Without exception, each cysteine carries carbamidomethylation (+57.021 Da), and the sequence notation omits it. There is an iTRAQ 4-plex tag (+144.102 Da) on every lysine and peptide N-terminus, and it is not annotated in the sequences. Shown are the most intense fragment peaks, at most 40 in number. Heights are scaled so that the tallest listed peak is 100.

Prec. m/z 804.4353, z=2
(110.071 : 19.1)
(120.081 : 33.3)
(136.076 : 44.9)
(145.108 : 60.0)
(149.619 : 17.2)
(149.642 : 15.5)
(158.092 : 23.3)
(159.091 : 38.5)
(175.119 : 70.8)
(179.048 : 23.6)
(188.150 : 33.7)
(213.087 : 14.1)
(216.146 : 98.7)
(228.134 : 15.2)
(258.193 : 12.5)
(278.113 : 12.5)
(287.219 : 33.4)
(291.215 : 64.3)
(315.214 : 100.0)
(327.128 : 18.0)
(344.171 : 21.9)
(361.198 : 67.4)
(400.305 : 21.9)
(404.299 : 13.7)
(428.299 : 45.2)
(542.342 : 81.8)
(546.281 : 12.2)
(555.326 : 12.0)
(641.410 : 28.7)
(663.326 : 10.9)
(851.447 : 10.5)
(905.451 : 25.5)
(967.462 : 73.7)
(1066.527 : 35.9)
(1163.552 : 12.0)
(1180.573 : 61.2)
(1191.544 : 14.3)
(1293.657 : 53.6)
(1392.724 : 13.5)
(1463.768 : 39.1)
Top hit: AVLNVYGGLSEWR
Chance of being right: 99%
Chemical formula: C71[13C]3H114N19[15N]O20
Monoisotopic mass: 1606.8589 Da
Matched intensity: 75%
Bonds covered: 7 of 12
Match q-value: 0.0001
Precursor neutral mass: 1606.856 Da
Residues whose order the peaks leave open: Y6-E11
Annotated peaks:
imm(Y): 136.076
cleaved tag: 145.108
y1-NH3: 158.092
imm(W): 159.091
y1: 175.119
a1: 188.150
b1: 216.146
int(LN): 228.134
int(YGG): 278.113
a2: 287.219
b2: 315.214
y2-NH3: 344.171
y2: 361.198
a3: 400.305
b3: 428.299
b4: 542.342
b5: 641.410
y8: 967.462
y9: 1066.527
y10-NH3: 1163.552
y10: 1180.573
y11: 1293.657
y12: 1392.724

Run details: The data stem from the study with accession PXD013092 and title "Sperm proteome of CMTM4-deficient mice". The sample comes from Mus musculus. Sample conditions: material: sperm; itraq mix: Cmtm4 knockout and wild type. Protease for the digest: trypsin. Instrument = Q Exactive.